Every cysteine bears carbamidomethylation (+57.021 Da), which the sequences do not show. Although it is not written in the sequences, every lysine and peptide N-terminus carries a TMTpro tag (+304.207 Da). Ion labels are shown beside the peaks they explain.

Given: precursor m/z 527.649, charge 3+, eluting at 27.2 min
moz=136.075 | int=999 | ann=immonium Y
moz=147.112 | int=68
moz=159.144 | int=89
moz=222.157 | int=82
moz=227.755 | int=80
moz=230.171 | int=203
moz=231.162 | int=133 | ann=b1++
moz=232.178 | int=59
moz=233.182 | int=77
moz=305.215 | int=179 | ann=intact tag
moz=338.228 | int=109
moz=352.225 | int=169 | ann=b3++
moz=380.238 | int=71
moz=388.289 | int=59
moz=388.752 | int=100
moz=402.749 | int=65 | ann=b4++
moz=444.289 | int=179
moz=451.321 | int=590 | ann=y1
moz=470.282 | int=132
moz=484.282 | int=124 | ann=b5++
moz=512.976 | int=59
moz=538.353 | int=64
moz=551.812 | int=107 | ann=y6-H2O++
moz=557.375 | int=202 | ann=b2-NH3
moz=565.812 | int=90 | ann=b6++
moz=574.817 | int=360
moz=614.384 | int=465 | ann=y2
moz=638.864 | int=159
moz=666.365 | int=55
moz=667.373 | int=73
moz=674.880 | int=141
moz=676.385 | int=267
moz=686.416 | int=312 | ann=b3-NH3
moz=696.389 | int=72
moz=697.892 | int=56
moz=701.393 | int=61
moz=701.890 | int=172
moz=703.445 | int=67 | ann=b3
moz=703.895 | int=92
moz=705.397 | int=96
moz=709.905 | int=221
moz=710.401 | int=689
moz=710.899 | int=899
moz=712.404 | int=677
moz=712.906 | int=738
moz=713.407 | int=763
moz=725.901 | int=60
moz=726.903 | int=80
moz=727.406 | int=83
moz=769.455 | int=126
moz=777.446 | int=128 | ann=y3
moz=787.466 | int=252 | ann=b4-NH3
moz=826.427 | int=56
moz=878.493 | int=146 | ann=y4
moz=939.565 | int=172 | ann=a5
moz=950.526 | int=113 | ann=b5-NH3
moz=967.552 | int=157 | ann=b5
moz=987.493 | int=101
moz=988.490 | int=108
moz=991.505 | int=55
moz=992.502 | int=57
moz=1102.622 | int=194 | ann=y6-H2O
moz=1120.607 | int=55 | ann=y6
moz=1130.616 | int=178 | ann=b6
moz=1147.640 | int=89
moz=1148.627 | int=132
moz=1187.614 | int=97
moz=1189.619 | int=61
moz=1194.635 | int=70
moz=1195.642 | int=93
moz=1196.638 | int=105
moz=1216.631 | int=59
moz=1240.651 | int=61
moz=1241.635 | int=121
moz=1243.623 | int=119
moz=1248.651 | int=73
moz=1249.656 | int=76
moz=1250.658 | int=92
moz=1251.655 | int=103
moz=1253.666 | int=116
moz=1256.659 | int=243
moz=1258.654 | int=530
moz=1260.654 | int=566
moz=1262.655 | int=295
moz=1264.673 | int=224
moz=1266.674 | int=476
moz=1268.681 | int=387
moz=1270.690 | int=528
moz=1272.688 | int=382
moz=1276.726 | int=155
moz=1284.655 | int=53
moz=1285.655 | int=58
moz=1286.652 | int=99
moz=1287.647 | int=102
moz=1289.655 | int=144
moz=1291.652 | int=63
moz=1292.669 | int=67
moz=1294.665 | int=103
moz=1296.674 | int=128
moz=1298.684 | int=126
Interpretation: RLETYYK - confident, 98%
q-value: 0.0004 | Measured neutral mass: 1579.925 Da

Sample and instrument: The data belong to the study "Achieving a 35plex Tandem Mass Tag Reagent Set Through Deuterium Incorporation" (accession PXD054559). Sample from Homo sapiens. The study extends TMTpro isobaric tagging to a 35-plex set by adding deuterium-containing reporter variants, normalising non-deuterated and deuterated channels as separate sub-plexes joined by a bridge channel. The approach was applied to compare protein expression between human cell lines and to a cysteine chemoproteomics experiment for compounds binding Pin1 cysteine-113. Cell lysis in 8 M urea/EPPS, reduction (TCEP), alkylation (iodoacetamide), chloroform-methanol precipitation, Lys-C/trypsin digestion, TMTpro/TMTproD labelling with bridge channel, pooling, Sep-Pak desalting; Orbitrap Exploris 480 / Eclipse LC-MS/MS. The sample was digested using trypsin. MS2 fragmentation method: HCD.